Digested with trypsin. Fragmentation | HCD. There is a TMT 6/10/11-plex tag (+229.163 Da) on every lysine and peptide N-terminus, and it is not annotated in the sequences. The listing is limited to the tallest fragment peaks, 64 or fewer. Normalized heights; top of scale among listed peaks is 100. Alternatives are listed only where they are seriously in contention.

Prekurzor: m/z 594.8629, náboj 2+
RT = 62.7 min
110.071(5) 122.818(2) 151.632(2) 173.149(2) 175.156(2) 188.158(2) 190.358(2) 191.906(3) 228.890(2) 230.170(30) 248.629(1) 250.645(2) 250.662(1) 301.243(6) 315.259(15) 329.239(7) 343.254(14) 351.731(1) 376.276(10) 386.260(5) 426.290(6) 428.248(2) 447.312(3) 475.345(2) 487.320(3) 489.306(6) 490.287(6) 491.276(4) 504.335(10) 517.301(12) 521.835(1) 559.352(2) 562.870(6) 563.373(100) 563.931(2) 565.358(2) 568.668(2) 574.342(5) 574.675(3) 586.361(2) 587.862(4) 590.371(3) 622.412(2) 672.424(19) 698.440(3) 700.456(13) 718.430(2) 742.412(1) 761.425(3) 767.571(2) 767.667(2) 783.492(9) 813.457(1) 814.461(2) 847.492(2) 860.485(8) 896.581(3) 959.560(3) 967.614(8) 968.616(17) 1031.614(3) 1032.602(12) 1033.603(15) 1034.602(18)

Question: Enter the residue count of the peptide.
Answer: Peptide length = 8 residues.

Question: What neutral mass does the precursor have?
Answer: 1187.711 Da, where the mass equals 2 times (m/z − 1.00728).

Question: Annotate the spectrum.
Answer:
376.276 → y1 +K
447.312 → y2 +A
504.335 → y3 +G
672.424 → y5 +PA
860.485 → y7 +GM
329.239 → b1 +V
386.260 → b2 +G
517.301 → b3 +M
742.412 → b6 +PAG
813.457 → b7 +A
301.243 → a1
489.306 → a3
230.170 → tag ion

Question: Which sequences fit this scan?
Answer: VGMPAGAK (confidence 99%)

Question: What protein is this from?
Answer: Alcohol dehydrogenase 1 (ADH1, P00330, Saccharomyces cerevisiae), residues 269 to 276.

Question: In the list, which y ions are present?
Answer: y1, y2, y3, y5 and y7.

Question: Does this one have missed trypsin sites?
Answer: None were missed.

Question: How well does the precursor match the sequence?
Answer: The theoretical value, m/z 594.8624, yields a relative error of +0.9 ppm.